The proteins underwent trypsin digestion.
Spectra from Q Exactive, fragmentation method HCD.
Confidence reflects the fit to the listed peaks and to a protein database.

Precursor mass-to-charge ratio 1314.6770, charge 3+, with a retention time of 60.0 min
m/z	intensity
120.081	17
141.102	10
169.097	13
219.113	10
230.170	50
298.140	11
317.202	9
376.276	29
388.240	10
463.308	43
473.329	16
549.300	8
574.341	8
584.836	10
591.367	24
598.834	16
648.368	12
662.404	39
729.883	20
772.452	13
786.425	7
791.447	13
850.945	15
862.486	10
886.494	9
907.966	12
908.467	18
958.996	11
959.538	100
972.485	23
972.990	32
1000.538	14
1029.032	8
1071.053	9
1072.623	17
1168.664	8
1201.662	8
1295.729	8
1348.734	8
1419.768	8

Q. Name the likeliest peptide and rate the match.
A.
* (tmt)-SAIRDNNPVVM(diox)LENELM(ox)YGVAFELPAEAQSK(tmt), probability 90%

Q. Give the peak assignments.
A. F immonium (120.081), internal PA-CO (141.102), internal PA (169.097), internal AF (219.113), intact tag (230.170), internal PAE (298.140), b1 (317.202), y1 (376.276), b2 (388.240), y2 (463.308), a3 (473.329), b8^2 (549.300), y3-NH3 (574.341), y3 (591.367), b9^2 (598.834), b10^2 (648.368), y4 (662.404), b11^2 (729.883), b5 (772.452), b12^2 (786.425), y5 (791.447), b13^2 (850.945), y6 (862.486), b6 (886.494), b14^2 (907.966), b14^2 isotope (908.467), y7 (959.538), b15^2 (972.485), b15^2 isotope (972.990), b7 (1000.538), b16^2 (1029.032), y8 (1072.623), y9 (1201.662), b10 (1295.729), y10 (1348.734), y11 (1419.768)

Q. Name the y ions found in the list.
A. y1, y2, y3, y4, y5, y6, y7, y8, y9, y10 and y11.

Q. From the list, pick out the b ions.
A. b1, b2, b5, b6, b7, b8, b9, b10, b11, b12, b13, b14, b15 and b16.

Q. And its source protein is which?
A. Pyruvate dehydrogenase E1 component subunit beta, mitochondrial (Pdhb, Q9D051), residues 189 to 219.